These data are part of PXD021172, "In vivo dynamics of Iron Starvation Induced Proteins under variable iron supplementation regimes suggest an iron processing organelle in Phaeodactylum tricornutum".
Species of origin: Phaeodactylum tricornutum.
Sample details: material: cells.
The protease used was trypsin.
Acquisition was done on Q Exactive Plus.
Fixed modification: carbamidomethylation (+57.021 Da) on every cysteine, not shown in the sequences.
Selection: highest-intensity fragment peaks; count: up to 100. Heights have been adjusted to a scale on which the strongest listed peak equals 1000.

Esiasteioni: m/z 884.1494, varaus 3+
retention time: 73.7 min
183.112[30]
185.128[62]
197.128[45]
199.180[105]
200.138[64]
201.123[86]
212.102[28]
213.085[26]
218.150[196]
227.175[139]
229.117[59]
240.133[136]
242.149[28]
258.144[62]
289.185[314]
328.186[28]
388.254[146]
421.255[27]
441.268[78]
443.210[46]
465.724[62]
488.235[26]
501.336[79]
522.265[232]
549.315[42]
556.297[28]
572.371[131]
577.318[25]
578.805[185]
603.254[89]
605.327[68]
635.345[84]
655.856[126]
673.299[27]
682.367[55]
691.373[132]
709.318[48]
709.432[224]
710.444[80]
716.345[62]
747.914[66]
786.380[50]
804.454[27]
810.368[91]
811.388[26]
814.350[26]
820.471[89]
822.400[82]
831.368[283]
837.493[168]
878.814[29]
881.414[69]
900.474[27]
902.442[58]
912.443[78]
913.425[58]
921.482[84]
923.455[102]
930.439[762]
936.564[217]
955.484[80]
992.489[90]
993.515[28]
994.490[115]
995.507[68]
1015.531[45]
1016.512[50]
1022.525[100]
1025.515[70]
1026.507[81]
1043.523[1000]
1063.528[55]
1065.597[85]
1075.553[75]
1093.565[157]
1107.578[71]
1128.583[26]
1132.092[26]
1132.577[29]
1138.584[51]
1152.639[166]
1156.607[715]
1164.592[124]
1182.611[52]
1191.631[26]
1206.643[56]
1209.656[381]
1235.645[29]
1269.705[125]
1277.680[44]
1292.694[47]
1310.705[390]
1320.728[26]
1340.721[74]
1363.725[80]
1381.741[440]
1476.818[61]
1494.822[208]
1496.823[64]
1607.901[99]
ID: KETEDLDVIIIATGSEVQHALVAAK - 99%
Mods: none
Elemental formula: C116H196N30O40
Calculated monoisotopic mass: 2649.4225 Da
Mass error: +1.5 ppm
Bond coverage: 21 of 24
Observed mass: 2649.426 Da
Residues the ladder does not order: K1-E2, T3-E4, A24-K25
Annotated peaks:
  185.128 internal-IA
  199.180 internal-II-CO
  200.138 y2-H2O
  201.123 y2-NH3
  218.150 y2
  227.175 internal-II
  229.117 internal-DL
  240.133 b2-H2O
  242.149 internal-VAA
  258.144 b2
  289.185 y3
  328.186 internal-LDV
  388.254 y4
  421.255 internal-HALV
  441.268 internal-LDVI
  443.210 internal-DLDV
  465.724 b8++
  488.235 b4
  501.336 y5
  522.265 b9++
  572.371 y6
  578.805 b10++
  603.254 b5
  605.327 y12++
  635.345 b11++
  655.856 y13++
  682.367 y14-H2O++
  691.373 y14++
  709.432 y7
  716.345 b6
  747.914 y15++
  804.454 y16++
  814.350 b7-NH3
  820.471 y8-NH3
  831.368 b7
  837.493 y8
  902.442 a8
  913.425 b8-NH3
  930.439 b8
  936.564 y9
  1015.531 a9
  1025.515 b9-H2O
  1026.507 b9-NH3
  1043.523 b9
  1065.597 y10
  1075.553 b20++
  1132.092 b21++
  1138.584 b10-H2O
  1152.639 y11
  1156.607 b10
  1191.631 y12-H2O
  1209.656 y12
  1269.705 b11
  1292.694 y13-H2O
  1310.705 y13
  1340.721 b12
  1363.725 y14-H2O
  1381.741 y14
  1476.818 y15-H2O
  1494.822 y15
  1607.901 y16